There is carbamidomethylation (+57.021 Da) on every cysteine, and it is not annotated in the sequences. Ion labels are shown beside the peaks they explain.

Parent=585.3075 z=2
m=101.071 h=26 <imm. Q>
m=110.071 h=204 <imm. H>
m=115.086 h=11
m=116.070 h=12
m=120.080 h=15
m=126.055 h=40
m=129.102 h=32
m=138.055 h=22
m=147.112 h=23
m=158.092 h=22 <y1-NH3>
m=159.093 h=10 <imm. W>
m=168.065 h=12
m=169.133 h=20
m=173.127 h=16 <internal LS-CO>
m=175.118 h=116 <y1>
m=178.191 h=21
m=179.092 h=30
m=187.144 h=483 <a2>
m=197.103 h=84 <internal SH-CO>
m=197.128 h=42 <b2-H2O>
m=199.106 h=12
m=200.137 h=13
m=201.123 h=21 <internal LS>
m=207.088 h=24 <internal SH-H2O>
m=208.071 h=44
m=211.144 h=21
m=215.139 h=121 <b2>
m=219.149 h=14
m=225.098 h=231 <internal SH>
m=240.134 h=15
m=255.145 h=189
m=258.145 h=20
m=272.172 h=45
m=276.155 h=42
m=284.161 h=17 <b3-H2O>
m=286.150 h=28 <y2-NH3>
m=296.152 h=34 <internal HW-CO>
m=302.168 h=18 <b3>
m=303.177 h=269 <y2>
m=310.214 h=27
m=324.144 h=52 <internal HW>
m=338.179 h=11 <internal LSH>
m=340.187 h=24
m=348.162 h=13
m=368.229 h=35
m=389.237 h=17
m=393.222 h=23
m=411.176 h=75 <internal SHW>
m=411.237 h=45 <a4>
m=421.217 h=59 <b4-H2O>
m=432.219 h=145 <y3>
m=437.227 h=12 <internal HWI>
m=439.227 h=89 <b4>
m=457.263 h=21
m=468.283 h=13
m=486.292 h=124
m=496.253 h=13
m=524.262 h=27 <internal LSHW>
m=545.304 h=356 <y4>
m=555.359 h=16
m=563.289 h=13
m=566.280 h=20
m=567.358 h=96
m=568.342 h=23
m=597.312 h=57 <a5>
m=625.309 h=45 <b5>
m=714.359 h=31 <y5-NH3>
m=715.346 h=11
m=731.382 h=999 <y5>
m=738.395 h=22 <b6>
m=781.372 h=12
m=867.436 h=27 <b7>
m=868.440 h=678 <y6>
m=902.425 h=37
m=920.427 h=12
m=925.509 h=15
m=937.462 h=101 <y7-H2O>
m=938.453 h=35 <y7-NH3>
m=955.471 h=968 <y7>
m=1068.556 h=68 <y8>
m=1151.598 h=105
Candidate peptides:
* TLSHWIEQR - very high, 99%
Chemical formula: C52H80N16O15 | Mass error: +1.3 ppm | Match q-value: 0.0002

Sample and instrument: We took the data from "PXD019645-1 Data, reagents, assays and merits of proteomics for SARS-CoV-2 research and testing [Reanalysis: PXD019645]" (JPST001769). The peptides come from proteins digested with trypsin. Mass spectrometer: Orbitrap Fusion Lumos.